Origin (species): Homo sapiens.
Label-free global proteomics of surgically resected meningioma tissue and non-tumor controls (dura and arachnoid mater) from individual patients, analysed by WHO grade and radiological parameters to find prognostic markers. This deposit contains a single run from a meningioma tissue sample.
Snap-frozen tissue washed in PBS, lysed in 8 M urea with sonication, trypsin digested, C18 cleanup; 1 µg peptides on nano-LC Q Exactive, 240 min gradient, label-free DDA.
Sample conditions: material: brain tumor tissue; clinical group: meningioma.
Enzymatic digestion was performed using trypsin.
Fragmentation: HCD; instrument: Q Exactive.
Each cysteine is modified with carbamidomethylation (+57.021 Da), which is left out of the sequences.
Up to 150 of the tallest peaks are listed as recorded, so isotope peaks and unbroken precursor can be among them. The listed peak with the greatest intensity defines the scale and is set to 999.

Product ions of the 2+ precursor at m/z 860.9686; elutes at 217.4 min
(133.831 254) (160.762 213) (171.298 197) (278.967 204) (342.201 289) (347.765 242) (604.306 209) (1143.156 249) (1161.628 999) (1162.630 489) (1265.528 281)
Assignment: DLLAFPAYLLGIDSGR - 0.60
Annotated peaks:
- b3, 342.20
- y6, 604.31
- y11, 1161.63
- y11 M+1, 1162.63